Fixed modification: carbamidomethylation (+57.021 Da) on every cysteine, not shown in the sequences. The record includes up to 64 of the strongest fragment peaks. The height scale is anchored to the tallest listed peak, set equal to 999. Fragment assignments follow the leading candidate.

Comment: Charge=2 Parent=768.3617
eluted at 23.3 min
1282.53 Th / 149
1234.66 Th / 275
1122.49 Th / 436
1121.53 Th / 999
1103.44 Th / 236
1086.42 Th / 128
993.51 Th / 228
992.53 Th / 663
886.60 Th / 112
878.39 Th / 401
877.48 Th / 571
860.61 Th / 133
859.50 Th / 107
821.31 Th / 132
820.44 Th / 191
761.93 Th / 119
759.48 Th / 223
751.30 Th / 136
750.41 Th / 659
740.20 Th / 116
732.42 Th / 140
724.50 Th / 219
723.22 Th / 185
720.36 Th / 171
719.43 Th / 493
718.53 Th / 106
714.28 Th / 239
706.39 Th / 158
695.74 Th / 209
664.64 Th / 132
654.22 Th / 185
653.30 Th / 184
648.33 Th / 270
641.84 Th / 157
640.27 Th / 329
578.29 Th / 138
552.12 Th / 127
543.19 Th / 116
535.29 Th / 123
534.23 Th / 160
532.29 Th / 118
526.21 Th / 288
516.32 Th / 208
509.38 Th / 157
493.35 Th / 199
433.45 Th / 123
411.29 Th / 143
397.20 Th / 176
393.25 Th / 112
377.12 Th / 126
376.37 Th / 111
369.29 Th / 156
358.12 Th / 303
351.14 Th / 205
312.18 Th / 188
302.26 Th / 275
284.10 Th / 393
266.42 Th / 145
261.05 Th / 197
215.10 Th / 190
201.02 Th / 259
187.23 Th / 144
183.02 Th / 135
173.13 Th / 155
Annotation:
a2	173.13
b3-18	284.10
b3 or y3-17	302.26
b4-18	397.20
a5 or y5-18	516.32
b5-18	526.21
y5	534.23
y6	648.33
y7	719.43
y7+i	720.36
precursor-18(2+)	759.48
y8	820.44
y9-18	859.50
y9	877.48
y9+i	878.39
y10	992.53
y10+i	993.51
b11-17	1086.42
b11	1103.44
y11	1121.53
y11+i	1122.49
y12	1234.66
Best hit: EATIEDGTANTNTAK, probability 0.99
Elemental formula: C61H102N18O28; Calculated mass: 1534.7111 Da; Bonds covered: 9 of 14; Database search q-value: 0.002

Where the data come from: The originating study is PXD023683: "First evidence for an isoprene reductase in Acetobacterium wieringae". The enzyme used for digestion was trypsin. Instrument: Orbitrap Fusion Lumos, HCD. Fragment masses are of low resolution, good to about 0.5 m/z.